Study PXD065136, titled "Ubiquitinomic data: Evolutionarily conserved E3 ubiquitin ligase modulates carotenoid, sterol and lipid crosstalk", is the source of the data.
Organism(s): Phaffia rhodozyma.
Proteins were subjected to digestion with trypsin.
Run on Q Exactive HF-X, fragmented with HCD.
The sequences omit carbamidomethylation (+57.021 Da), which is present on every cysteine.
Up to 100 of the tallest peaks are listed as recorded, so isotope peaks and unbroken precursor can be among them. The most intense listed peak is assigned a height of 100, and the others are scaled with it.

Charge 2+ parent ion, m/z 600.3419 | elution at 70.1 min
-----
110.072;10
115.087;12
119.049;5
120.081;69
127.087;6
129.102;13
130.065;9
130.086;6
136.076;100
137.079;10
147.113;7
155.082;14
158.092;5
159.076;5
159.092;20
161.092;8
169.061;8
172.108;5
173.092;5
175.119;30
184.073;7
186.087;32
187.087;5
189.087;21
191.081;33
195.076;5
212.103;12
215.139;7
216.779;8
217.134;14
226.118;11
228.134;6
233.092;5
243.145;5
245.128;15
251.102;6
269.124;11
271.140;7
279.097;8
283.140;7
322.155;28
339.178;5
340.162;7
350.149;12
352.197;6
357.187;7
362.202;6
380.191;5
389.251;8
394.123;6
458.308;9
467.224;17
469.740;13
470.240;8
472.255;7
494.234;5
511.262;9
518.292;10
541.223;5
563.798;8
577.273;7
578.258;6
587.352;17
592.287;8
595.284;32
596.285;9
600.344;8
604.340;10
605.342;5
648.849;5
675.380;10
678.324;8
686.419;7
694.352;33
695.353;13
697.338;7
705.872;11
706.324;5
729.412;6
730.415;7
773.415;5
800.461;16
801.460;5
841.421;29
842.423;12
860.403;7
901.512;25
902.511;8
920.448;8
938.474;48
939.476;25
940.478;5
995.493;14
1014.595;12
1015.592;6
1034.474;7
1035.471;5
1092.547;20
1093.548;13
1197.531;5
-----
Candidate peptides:
1) GQLTNVEGIIR	90%
Modifications: none | Calculated mass: 1198.6670 Da | Explained intensity: 15% | Cleavages seen: 7 of 10 | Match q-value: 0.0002 | Species: Phaffia rhodozyma | Observed mass: 1198.669 Da | Order taken from the database: G1-Q2, G8-I10
Annotation:
158.092,a(2)
169.061,b(2)-NH3
175.119,y(1)
186.087,b(2)
458.308,y(4)
587.352,y(5)
600.344,parent^2
686.419,y(6)
800.461,y(7)
801.460,y(7) 13C
901.512,y(8)
902.511,y(8) 13C
1014.595,y(9)
1015.592,y(9) 13C